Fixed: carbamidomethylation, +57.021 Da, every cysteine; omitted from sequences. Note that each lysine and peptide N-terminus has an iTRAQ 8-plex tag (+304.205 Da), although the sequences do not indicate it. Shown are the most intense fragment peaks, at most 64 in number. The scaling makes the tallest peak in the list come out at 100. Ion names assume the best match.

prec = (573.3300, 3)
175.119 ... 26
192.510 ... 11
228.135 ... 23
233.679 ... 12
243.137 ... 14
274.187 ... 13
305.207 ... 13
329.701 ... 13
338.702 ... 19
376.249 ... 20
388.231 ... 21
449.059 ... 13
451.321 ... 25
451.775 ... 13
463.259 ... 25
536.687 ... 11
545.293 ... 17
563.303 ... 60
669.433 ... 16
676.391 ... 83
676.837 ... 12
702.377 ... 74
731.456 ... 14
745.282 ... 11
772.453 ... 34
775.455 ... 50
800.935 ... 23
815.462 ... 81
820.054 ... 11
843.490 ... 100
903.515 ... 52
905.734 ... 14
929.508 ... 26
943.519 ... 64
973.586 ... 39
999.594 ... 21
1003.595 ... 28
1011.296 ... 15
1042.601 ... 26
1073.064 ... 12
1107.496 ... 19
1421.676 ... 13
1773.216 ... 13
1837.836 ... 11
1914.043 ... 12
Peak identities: int VQ = 228.135 | y2 = 274.187 | y8-H2O 2+ = 463.259 | b3-H2O = 545.293 | b3 = 563.303 | b4 = 676.391 | y6 = 702.377 | b5 = 775.455 | y7 = 815.462 | b6 = 903.515 | y8 = 943.519
Best hit: GNSIVQLEGLERV
ID confidence: very strong, 99%
PTMs: only the fixed ones | Theoretical neutral mass: 1716.9677 Da | Error: +0.3 ppm | Matched intensity: 44% | Source protein: Sm protein G (PHATRDRAFT_20588, B7G0G4) | Protein positions: 75-87 | Taxon: Phaeodactylum tricornutum | Residues the ladder does not order: G1-S3, E8-E11, R12-V13

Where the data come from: The biological source of the sample is Phaeodactylum tricornutum. The sample: material: cells. Protein digestion was performed with trypsin. Mass spectrometer used: LTQ Orbitrap Velos.